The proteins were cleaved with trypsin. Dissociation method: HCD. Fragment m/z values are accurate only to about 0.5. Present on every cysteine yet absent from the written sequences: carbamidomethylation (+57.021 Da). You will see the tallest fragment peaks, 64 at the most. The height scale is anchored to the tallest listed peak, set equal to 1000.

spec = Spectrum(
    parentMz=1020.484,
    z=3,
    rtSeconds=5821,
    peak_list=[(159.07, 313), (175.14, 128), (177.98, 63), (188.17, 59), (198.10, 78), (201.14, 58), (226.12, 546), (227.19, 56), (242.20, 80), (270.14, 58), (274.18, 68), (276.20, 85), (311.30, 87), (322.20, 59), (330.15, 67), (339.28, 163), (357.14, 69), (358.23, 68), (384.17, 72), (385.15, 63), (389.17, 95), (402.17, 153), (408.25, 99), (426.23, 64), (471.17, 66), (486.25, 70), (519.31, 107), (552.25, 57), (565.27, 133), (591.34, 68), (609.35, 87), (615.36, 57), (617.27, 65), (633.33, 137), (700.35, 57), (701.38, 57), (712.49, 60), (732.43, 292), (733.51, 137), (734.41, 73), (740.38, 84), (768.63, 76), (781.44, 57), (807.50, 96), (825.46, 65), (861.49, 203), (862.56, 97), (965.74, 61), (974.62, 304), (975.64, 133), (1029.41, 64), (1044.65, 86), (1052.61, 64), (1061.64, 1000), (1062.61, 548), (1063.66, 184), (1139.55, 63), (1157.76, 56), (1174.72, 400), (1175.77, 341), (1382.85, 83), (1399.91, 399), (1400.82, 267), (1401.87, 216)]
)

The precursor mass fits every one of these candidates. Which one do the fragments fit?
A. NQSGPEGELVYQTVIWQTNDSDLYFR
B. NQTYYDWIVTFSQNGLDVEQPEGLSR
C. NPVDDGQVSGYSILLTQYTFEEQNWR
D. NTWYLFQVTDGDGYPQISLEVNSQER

D, that is, NTWYLFQVTDGDGYPQISLEVNSQER. The number of matched b and y ions is 7 for A, 5 for B, 9 for C and 15 for D.

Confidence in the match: 0.99
Annotation: 159.07 imm W, 175.14 y1, 188.17 a2, 198.10 b2-H2O, 384.17 b3-H2O, 402.17 b3, 519.31 y4, 565.27 b4, 615.36 y5-H2O, 633.33 y5, 700.35 y12++, 732.43 y6, 733.51 y6 13C, 740.38 b13-H2O++, 807.50 b6-H2O, 825.46 b6, 861.49 y7, 862.56 y7 13C, 974.62 y8, 975.64 y8 13C, 1044.65 y9-NH3, 1052.61 b8, 1061.64 y9, 1062.61 y9 13C, 1174.72 y10, 1175.77 y10 13C, 1382.85 y12-NH3, 1399.91 y12, 1400.82 y12 13C